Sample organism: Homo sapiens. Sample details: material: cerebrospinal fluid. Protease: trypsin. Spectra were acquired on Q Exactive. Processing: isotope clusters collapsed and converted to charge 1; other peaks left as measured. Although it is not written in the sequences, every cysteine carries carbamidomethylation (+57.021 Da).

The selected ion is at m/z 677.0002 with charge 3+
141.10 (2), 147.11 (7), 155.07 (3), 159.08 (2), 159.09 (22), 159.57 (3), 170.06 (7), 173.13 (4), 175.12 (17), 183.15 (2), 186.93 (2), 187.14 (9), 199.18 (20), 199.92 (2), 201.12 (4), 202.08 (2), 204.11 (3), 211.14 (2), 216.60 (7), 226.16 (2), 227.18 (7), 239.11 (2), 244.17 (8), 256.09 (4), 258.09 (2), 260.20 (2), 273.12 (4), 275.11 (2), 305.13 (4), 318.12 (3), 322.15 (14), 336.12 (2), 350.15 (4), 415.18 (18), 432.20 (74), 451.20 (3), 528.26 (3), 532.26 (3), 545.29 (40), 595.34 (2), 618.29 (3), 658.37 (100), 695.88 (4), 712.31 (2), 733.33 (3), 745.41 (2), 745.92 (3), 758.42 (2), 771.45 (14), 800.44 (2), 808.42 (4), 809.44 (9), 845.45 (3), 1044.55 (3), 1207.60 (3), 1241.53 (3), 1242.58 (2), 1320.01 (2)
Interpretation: WYTVNSAYGDTIIIPCR (almost certain)
Mass error: +0.6 ppm; Cleavages seen: 9 of 16; Organism: Homo sapiens; Measured neutral mass: 2027.979 Da; Order taken from the database: W1-Y2, V4-A7, G9-T11, P15-C16
Marked peaks:
mz,ion
175.12,y1
432.20,y3
216.60,y3++
545.29,y4
658.37,y5
771.45,y6
1044.55,y9
1207.60,y10
350.15,b2
451.20,b3
318.12,y2-NH3
159.57,y2-NH3++
415.18,y3-NH3
528.26,y4-NH3
532.26,b4-H2O
733.33,b6-H2O
322.15,a2
173.13,internal-TV-CO
183.15,internal-IP-CO
199.18,internal-II-CO
201.12,internal-TV
202.08,internal-NS
211.14,internal-IP
227.18,internal-II
258.09,internal-PC
273.12,internal-NSA
336.12,internal-YGD
159.09,imm(W)